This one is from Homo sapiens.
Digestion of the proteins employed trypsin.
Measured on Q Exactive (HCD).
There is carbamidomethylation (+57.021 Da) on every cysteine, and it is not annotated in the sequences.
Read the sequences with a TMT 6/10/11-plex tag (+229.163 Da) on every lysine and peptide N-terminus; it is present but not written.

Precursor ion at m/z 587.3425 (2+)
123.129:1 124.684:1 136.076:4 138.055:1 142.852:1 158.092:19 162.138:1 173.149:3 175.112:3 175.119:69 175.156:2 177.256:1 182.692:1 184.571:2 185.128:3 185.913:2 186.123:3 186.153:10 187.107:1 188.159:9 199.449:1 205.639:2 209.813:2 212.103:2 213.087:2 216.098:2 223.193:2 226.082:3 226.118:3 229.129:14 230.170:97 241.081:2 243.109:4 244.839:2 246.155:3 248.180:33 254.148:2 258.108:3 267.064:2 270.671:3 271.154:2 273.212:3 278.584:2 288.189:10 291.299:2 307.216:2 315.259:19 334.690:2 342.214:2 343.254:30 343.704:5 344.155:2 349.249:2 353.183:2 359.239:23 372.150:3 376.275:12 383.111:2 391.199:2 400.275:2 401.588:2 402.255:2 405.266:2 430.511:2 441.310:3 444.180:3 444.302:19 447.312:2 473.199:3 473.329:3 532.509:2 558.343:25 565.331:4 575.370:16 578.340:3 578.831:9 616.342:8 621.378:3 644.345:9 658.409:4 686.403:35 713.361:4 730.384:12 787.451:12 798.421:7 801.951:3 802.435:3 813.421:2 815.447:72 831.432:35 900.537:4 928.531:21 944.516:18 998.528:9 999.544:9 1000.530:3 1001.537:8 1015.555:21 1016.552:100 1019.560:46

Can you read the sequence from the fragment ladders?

Precursor: m/z 587.3425; charge: 2+; neutral mass: 1172.670 Da.

From a start of water plus a proton (19.018), the y ions read from the C-terminal end:
y1 175.119: +156.101 = R
y2 246.155: +71.036 = A
y3 359.239: +113.084 = L/I
y5 616.342: +257.103 = possibly A + W, or C(+57.02) + P, or E + Q (order not shown)
y6 730.384: +114.042 = N
y7 831.432: +101.048 = T
The gap from the last y ion to the whole peptide (MH+) is 342.25, which corresponds to L/I with the terminal +229.16

b ions read from the N-terminal end; the starting point is a proton (1.007):
b1 343.254: +342.247 = L/I with the terminal +229.16
b2 444.302: +101.048 = T
b3 558.343: +114.041 = N
b4 686.403: +128.060 = Q
b5 815.447: +129.044 = E
b6 928.531: +113.084 = L/I
Taking water and the last b ion from MH+ leaves 227.14 = possibly A + R, or L/I + N, or Q + V (order not shown)

Assigned peptide LTNQELAR, theoretical mass 1172.672 Da. The mass differences alone cannot distinguish L from I.

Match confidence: high
Ion assignments: [(230.170, "tag ion"), (815.447, "b5"), (175.119, "y1"), (831.432, "y7"), (686.403, "b4"), (343.254, "b1"), (558.343, "b3"), (359.239, "y3"), (928.531, "b6"), (315.259, "a1"), (158.092, "y1-NH3"), (444.302, "b2"), (229.129, "y2-NH3"), (787.451, "a5"), (730.384, "y6"), (578.831, "parent-NH3++"), (616.342, "y5"), (798.421, "b5-NH3"), (658.409, "a4"), (900.537, "a6"), (713.361, "y6-NH3"), (243.109, "int. NQ"), (473.199, "int. TNQE"), (578.340, "parent-H2O++"), (258.108, "int. QE"), (372.150, "int. NQE"), (246.155, "y2"), (185.128, "int. LA"), (813.421, "y7-H2O"), (342.214, "y3-NH3"), (344.155, "int. TNQ"), (216.098, "int. TN")]